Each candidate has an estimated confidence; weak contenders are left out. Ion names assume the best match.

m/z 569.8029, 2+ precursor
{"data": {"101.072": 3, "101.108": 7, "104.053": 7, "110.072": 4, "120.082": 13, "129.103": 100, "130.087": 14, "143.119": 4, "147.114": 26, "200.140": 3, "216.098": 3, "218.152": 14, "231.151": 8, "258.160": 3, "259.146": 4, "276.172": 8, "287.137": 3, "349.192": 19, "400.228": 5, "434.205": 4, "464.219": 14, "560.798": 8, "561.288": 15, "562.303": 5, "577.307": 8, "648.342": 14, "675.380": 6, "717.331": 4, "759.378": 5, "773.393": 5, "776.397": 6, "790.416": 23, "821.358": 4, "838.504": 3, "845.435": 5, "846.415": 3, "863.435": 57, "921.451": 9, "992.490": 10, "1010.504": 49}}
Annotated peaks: {"147.114": "y1 +K", "218.152": "y2 +A", "863.435": "y8", "1010.504": "y9 +F", "276.172": "b2 +KF", "921.451": "b8", "992.490": "b9 +A", "129.103": "y1-H2O", "130.087": "y1-NH3", "200.140": "y2-H2O", "846.415": "y8-NH3", "258.160": "b2-H2O", "259.146": "b2-NH3", "101.108": "a1", "560.798": "parent-H2O²⁺", "561.288": "parent-NH3²⁺", "101.072": "Imm-Q", "104.053": "Imm-M", "120.082": "Imm-F"}
Match: KFAQAIDM(ox)AK, probability 90%
Formula: C50H83N13O15S; Bond coverage: 4 of 9; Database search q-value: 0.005; Neutral mass: 1137.591 Da; Residues whose order the peaks leave open: A3-M8

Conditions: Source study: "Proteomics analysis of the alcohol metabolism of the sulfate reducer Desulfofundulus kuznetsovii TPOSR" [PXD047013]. Biological source: Desulfofundulus sp. TPOSR. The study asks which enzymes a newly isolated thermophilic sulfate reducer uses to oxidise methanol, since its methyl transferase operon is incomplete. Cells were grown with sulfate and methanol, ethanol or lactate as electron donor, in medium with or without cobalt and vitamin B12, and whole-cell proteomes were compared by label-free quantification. The sample: strain: TPOSR (DSM 110707); genome: GCF_011393055.1; material: cells; treatment: methanol (20 mM) as electron donor; time: mid-exponential phase. Digestion of the proteins employed trypsin. Instrument and fragmentation method: Orbitrap Exploris 480, HCD.